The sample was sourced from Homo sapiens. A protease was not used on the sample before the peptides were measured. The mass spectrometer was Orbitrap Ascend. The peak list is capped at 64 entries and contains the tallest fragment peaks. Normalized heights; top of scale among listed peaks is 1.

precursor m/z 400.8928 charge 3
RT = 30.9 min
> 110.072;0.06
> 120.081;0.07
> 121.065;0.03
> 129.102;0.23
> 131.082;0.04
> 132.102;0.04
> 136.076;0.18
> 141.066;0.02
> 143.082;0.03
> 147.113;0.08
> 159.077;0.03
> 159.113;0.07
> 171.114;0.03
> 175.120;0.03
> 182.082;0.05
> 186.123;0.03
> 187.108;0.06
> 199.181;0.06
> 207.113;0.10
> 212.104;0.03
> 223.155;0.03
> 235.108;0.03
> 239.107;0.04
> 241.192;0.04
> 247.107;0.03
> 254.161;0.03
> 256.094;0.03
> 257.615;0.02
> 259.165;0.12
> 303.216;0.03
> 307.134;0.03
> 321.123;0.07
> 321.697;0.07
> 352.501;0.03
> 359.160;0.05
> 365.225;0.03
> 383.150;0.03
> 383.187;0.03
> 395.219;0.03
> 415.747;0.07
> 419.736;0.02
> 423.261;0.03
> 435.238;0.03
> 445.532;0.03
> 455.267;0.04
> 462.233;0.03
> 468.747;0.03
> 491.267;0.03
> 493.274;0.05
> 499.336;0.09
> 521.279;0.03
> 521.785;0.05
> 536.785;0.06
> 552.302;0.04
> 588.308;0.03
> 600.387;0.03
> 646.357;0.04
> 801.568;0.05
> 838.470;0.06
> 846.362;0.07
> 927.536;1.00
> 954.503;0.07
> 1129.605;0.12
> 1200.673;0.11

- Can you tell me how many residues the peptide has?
  Residues: 10.

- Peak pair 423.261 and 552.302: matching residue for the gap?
  The gap comes to 129.041. The residue that fits is glutamate (E), residue mass 129.043.

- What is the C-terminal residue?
  It is lysine (K).

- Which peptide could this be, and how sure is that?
  KSFASKEYLK [secure]

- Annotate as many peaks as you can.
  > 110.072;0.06 unknown
> 120.081;0.07 imm F
> 121.065;0.03 unknown
> 129.102;0.23 y1-H2O
> 131.082;0.04 unknown
> 132.102;0.04 unknown
> 136.076;0.18 imm Y
> 141.066;0.02 unknown
> 143.082;0.03 unknown
> 147.113;0.08 y1
> 159.077;0.03 unknown
> 159.113;0.07 unknown
> 171.114;0.03 unknown
> 175.120;0.03 unknown
> 182.082;0.05 unknown
> 186.123;0.03 unknown
> 187.108;0.06 unknown
> 199.181;0.06 unknown
> 207.113;0.10 unknown
> 212.104;0.03 unknown
> 223.155;0.03 unknown
> 235.108;0.03 unknown
> 239.107;0.04 unknown
> 241.192;0.04 unknown
> 247.107;0.03 unknown
> 254.161;0.03 unknown
> 256.094;0.03 unknown
> 257.615;0.02 unknown
> 259.165;0.12 unknown
> 303.216;0.03 unknown
> 307.134;0.03 unknown
> 321.123;0.07 unknown
> 321.697;0.07 unknown
> 352.501;0.03 unknown
> 359.160;0.05 unknown
> 365.225;0.03 unknown
> 383.150;0.03 unknown
> 383.187;0.03 unknown
> 395.219;0.03 prec-NH3+++
> 415.747;0.07 unknown
> 419.736;0.02 y7++
> 423.261;0.03 y3
> 435.238;0.03 unknown
> 445.532;0.03 unknown
> 455.267;0.04 unknown
> 462.233;0.03 b8-H2O++
> 468.747;0.03 unknown
> 491.267;0.03 unknown
> 493.274;0.05 y8++
> 499.336;0.09 unknown
> 521.279;0.03 b5
> 521.785;0.05 unknown
> 536.785;0.06 y9++
> 552.302;0.04 y4
> 588.308;0.03 unknown
> 600.387;0.03 unknown
> 646.357;0.04 unknown
> 801.568;0.05 unknown
> 838.470;0.06 y7
> 846.362;0.07 unknown
> 927.536;1.00 unknown
> 954.503;0.07 unknown
> 1129.605;0.12 unknown
> 1200.673;0.11 unknown

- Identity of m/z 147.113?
  What appears at m/z 147.113 is y1, namely the last residue (K), charge 1+.